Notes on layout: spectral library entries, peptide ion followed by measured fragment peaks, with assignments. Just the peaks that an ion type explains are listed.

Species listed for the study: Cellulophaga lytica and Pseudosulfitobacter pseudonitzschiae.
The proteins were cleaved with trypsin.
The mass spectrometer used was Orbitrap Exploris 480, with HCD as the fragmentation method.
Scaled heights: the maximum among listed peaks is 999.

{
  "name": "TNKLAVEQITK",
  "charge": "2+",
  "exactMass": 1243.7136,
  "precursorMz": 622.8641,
  "mz": [101.0711, 129.1022, 130.0867, 147.1128, 216.0980, 248.1606, 326.1845, 327.1666, 344.1947, 361.2445, 439.2681, 440.2490, 457.2769, 489.3051, 506.8101, 515.3176, 528.3145, 541.3004, 613.8638, 614.3506, 618.3441, 627.3835, 717.4160, 788.4526, 901.5364, 997.5750, 1029.6315],
  "abundance": [62, 775, 124, 496, 263, 227, 65, 164, 124, 69, 111, 55, 247, 121, 42, 449, 105, 76, 57, 263, 167, 55, 286, 999, 786, 58, 377],
  "ann": ["immonium Q", "y1-H2O", "y1-NH3", "y1", "b2", "y2", "b3-H2O", "b3-NH3", "b3", "y3", "b4-H2O", "b4-NH3", "b4", "y4", "y9-NH3++", "y9++", "b5", "b10-NH3++", "parent-H2O++", "parent-NH3++", "y5", "b6", "y6", "y7", "y8", "b9", "y9"]
}
Probability: 0.99

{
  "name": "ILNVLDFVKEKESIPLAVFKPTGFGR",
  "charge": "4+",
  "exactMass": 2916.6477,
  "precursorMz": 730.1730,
  "mz": [120.0807, 175.1192, 199.1805, 227.1762, 324.2299, 327.2010, 341.2192, 440.2857, 634.3276, 645.3707, 762.4237, 789.1011, 809.9452, 826.8054, 859.8242, 897.8376, 909.4849, 935.5305, 935.8599, 938.5206, 1008.5572, 1079.5923, 1289.7279, 1402.7855],
  "abundance": [745, 248, 809, 412, 199, 204, 351, 116, 804, 774, 133, 261, 149, 601, 279, 869, 555, 216, 416, 172, 154, 209, 999, 135],
  "ann": ["immonium F", "y1", "a2", "b2", "int(IPL)", "int(LNV)", "b3", "b4", "y6", "y12++", "y7", "y21+++", "y15++", "y22+++", "y23+++", "y24+++", "y8", "y25+++", "y25+++ M+1", "y17++", "y9", "y10", "y12", "y25++"]
}
Probability: 0.98

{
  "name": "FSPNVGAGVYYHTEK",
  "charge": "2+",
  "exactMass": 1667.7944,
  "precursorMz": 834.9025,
  "mz": [110.0716, 120.0808, 129.1024, 130.0862, 147.1128, 184.1083, 186.1239, 207.1128, 212.1031, 214.1194, 235.1078, 258.1457, 276.1561, 299.1372, 311.1721, 368.1954, 377.2043, 398.2039, 439.2285, 446.2003, 496.2515, 514.2638, 517.2793, 527.2640, 528.2457, 545.2723, 562.7712, 656.3090, 659.3190, 669.3320, 673.3340, 677.3254, 708.8484, 709.3445, 717.8546, 752.3677, 752.8542, 761.3712, 812.3970, 822.3794, 825.9021, 840.3895, 921.4509, 939.4549, 996.4788, 1067.5161, 1106.5214, 1124.5385, 1223.6066, 1320.6279, 1337.6455, 1434.7126],
  "abundance": [21, 45, 45, 25, 50, 46, 22, 97, 526, 25, 56, 18, 24, 45, 258, 54, 102, 45, 52, 57, 62, 158, 65, 34, 35, 91, 19, 18, 25, 63, 27, 114, 134, 166, 970, 21, 18, 85, 21, 22, 47, 234, 23, 60, 359, 199, 85, 999, 278, 20, 113, 90],
  "ann": ["immonium H", "immonium F", "y1-H2O", "y1-NH3", "y1", "int(PN-CO)", "int(NV-CO)", "a2", "int(PN)", "int(NV)", "b2", "y2-H2O", "y2", "int(SPN)", "int(PNV)", "int(PNVG)", "y3", "int(SPNV)", "int(PNVGA)", "b4", "y4-H2O", "y4", "a5", "b5-H2O", "b5-NH3", "b5", "y10++", "b7-NH3", "y5-H2O", "y12++", "b7", "y5", "y13-H2O++", "y13-NH3++", "y13++", "y14-H2O++", "b14-H2O++", "y14++", "b9-NH3", "y6-H2O", "parent-H2O++", "y6", "y7-H2O", "y7", "y8", "y9", "y10-H2O", "y10", "y11", "y12-NH3", "y12", "y13"]
}
Probability: 0.90